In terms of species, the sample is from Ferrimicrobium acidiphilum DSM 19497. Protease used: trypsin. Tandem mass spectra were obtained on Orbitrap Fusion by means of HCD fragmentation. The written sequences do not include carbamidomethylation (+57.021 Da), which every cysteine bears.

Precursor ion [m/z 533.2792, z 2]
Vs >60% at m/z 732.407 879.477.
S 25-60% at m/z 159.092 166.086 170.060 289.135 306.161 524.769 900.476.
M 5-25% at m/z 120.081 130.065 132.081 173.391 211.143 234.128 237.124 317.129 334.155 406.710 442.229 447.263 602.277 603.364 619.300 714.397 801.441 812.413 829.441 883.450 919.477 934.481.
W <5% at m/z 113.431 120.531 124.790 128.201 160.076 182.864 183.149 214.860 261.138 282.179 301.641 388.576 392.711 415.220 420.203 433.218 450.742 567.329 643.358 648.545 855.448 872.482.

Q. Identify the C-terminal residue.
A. That is phenylalanine (F).

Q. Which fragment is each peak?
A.
- 120.081: Imm-F
- 159.092: Imm-W
- 166.086: y1
- 183.149: internal PL-CO
- 211.143: internal PL
- 237.124: y2
- 301.641: b4-NH3++
- 306.161: a2
- 334.155: b2
- 406.710: b6-NH3++
- 415.220: b6++
- 433.218: internal FER
- 442.229: b7-NH3++
- 447.263: y4
- 450.742: b7++
- 524.769: prec-NH3++
- 602.277: b4-NH3
- 603.364: y5
- 619.300: b4
- 714.397: y6-H2O
- 732.407: y6
- 801.441: a6
- 812.413: b6-NH3
- 829.441: b6
- 872.482: a7
- 879.477: y7
- 883.450: b7-NH3
- 900.476: b7

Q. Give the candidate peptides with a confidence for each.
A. WFERPLAF [99%]

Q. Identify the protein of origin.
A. Long-chain-fatty-acid--CoA ligase (FEAC_23600, A0A0D8FRX7), residues 479 to 486.

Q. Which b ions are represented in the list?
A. b2, b4, b6 and b7.

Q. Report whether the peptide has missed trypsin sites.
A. Count: 0.

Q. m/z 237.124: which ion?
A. That's y2 at m/z 237.124, in other words the last 2 residues (AF), charge 1+.